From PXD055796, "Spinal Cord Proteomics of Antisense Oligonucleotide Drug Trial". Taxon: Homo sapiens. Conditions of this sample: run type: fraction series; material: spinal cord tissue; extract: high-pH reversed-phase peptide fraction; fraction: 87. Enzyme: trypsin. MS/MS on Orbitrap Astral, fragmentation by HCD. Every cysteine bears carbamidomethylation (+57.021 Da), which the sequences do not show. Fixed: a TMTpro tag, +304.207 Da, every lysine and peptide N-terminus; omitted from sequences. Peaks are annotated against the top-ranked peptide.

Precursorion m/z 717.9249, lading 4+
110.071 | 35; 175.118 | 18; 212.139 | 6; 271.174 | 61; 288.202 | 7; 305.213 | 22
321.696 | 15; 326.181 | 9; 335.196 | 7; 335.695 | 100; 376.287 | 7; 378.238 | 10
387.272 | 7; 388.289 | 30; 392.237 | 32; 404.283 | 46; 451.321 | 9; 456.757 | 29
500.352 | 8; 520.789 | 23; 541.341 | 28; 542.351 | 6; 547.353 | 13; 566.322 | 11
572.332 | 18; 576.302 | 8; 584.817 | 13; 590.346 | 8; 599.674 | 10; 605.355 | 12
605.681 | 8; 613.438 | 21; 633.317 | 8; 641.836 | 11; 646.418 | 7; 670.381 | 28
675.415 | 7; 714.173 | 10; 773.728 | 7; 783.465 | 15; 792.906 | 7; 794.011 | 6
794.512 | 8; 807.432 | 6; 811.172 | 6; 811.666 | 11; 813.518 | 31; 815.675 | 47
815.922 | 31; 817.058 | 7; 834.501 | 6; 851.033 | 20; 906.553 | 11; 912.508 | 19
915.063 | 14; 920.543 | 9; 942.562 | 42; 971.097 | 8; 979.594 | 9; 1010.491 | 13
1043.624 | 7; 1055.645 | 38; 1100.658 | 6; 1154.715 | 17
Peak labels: 175.118: y1 +R, 288.202: y2 +L, 387.272: y3 +V, 500.352: y4 +L, 613.438: y5 +L, 813.518: y7 +AE, 942.562: y8 +E, 1055.645: y9 +L, 1154.715: y10 +V, 794.011: y11^2+ +K, 851.033: y12^2+ +N, 915.063: y13^2+ +Q, 1043.624: y15^2+ +EQ, 404.283: b1 +V, 541.341: b2 +H, 271.174: b2^2+, 670.381: b3 +E, 335.695: b3^2+, 783.465: b4 +L, 392.237: b4^2+, 912.508: b5 +E, 456.757: b5^2+, 520.789: b6^2+ +Q, 584.817: b7^2+ +Q, 641.836: b8^2+ +N, 572.332: b9^3+ +K, 605.355: b10^3+ +V, 906.553: y13-17^2+, 576.302: b7-17^2+, 633.317: b8-17^2+, 376.287: a1, 547.353: int. NK, 646.418: int. NKV, 110.071: immonium H, 305.213: whole tag, 794.512: y11^2+ M+1
Proposed peptide: VHELEQQNKVLEAELLVLR - 99%
Theoretical neutral mass: 2867.6730 Da
Precursor mass error: -0.9 ppm
Explained intensity: 71%
Bonds covered: 17 of 18
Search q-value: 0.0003
Taxon: Homo sapiens
Observed mass: 2867.670 Da
Order not shown by the fragments: A13-E14